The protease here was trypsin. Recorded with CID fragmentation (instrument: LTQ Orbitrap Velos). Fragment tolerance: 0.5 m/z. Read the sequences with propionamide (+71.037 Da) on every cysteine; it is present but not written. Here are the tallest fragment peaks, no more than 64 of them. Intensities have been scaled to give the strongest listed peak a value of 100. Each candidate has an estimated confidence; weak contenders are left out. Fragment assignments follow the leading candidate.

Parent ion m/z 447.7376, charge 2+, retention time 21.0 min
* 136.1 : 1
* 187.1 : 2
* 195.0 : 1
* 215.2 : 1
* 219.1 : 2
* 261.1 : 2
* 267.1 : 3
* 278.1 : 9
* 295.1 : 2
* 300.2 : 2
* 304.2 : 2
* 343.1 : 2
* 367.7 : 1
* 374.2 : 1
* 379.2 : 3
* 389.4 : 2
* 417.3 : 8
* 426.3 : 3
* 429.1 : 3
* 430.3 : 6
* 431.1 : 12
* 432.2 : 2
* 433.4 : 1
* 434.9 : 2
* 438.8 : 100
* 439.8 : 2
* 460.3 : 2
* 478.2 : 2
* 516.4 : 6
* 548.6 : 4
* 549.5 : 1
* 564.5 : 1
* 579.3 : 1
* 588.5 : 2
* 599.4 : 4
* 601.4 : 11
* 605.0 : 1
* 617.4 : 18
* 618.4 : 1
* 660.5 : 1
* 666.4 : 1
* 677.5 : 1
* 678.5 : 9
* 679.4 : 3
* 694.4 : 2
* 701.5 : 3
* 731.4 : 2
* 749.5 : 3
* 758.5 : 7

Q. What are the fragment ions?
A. b2-NH3 at 261.1; b2 at 278.1; b3 at 379.2; y3 at 417.3; prec-H2O^2+ at 438.8; y4 at 516.4; y5-H2O at 599.4; y5 at 617.4; y5 13C at 618.4; y6 at 731.4

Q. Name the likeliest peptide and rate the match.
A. YNTVIER
Chance of being right: 98%